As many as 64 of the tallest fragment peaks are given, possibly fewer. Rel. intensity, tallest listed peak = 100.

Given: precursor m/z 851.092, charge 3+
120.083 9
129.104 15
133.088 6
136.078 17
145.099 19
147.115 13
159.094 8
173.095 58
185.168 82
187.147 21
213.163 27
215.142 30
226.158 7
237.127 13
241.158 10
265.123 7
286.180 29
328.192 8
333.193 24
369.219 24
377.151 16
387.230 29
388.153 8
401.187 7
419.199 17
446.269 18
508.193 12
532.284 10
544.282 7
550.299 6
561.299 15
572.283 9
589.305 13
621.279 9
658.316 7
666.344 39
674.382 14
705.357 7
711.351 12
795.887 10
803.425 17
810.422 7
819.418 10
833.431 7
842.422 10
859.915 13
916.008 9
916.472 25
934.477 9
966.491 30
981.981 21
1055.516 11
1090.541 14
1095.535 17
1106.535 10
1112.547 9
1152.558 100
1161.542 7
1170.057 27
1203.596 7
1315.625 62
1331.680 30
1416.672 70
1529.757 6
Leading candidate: VIDNFMIQSGDPKGDGTGGESIWK
Confidence: fairly high
Elemental formula: C111H171N29O38S
Monoisotopic mass: 2550.2061 Da
Explained intensity: 36%
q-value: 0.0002
Neutral mass: 2550.254 Da
Stretches of unproven order: V1-I2, M6-I7, S9-D11, P12-K13, G14-D15, G16-I22
Fragment matches: {"147.115": "y1", "333.193": "y2", "934.477": "y9", "1106.535": "y11", "1331.680": "y13", "666.344": "y13++", "795.887": "y16++", "859.915": "y17++", "981.981": "y19++", "1055.516": "y20++", "1112.547": "y21++", "1170.057": "y22++", "213.163": "b2", "328.192": "b3", "589.305": "b5", "833.431": "b7", "129.104": "y1-H2O", "1161.542": "y22-NH3++", "572.283": "b5-NH3", "185.168": "a2", "377.151": "DNF internal", "388.153": "QSGD internal", "508.193": "DNFM internal", "120.083": "Imm-F", "159.094": "Imm-W"}
Likely interfering peptide: TAITYGEYELDLGEK [z=2] - b2 173.095, b3 286.180, b4 387.230, y4 446.269, b5 550.299, y5 561.299, y6 674.382, y7 803.425, y8 966.491, y9 1095.535, y10 1152.558, y11 1315.625, y12 1416.672, y13 1529.757

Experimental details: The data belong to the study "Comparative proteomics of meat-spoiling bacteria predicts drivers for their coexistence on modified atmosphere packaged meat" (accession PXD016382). Experimental condition: material: bacterial cells; medium: meat simulation medium; time: exponential growth phase. Proteolysis was carried out with trypsin. Acquisition details: instrument Q Exactive HF-X, fragmentation HCD.